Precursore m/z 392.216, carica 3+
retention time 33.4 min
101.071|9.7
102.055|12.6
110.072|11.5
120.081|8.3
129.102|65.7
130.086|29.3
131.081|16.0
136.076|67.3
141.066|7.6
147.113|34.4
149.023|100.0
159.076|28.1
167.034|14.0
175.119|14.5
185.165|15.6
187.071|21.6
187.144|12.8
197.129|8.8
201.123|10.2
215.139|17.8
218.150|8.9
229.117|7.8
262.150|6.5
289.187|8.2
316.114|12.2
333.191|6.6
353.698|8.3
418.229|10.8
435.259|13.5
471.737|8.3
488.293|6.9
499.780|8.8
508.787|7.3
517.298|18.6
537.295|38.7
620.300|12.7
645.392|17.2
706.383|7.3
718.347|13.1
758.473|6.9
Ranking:
  TGEEIKVEAAK, high
Calculated mass: 1173.6241 Da | Explained intensity: 48% | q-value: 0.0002 | Order not fixed by the main ion series: none
Peak labels:
101.071|9.7 "?"
102.055|12.6 "imm(E)"
110.072|11.5 "?"
120.081|8.3 "?"
129.102|65.7 "y1-H2O"
130.086|29.3 "y1-NH3"
131.081|16.0 "a2"
136.076|67.3 "?"
141.066|7.6 "b2-H2O"
147.113|34.4 "y1"
149.023|100.0 "?"
159.076|28.1 "b2"
167.034|14.0 "?"
175.119|14.5 "?"
185.165|15.6 "?"
187.071|21.6 "?"
187.144|12.8 "?"
197.129|8.8 "?"
201.123|10.2 "y2-NH3"
215.139|17.8 "?"
218.150|8.9 "y2"
229.117|7.8 "?"
262.150|6.5 "?"
289.187|8.2 "y3"
316.114|12.2 "internal GEE"
333.191|6.6 "?"
353.698|8.3 "?"
418.229|10.8 "y4"
435.259|13.5 "y8-H2O++"
471.737|8.3 "?"
488.293|6.9 "?"
499.780|8.8 "y9-H2O++"
508.787|7.3 "y9++"
517.298|18.6 "y5"
537.295|38.7 "y10++"
620.300|12.7 "?"
645.392|17.2 "y6"
706.383|7.3 "?"
718.347|13.1 "?"
758.473|6.9 "y7"

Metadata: The protease here was trypsin. Instrument: Q Exactive HF; fragmentation: HCD.